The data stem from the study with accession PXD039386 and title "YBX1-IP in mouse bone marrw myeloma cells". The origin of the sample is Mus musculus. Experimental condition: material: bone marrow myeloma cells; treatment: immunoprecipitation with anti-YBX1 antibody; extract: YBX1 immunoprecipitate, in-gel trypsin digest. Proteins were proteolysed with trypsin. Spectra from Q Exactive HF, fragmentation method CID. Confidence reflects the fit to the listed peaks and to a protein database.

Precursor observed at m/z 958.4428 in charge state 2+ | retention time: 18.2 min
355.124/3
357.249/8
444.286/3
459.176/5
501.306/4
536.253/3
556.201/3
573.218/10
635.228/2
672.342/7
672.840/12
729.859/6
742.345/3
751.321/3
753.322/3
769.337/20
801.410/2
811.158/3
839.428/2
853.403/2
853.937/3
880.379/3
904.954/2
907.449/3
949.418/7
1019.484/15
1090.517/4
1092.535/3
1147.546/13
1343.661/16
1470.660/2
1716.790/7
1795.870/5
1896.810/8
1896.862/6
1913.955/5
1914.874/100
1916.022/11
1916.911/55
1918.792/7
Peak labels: 357.249 y3 +PLK, 444.286 y4 +S, 501.306 y5 +G, 1019.484 y9, 1090.517 y10 +A, 1147.546 y11 +G, 1343.661 y13 +PV, 672.342 y13²⁺, 459.176 b4, 573.218 b5 +N, 769.337 b7 +PV, 751.321 b7-H2O, 880.379 b9-NH3, 949.418 precursor-H2O²⁺
Likeliest peptide: EAEENPVGAC[Carbamidomethyl]E[Methyl]SQGSPLK
Confidence: weak
Other candidates: none close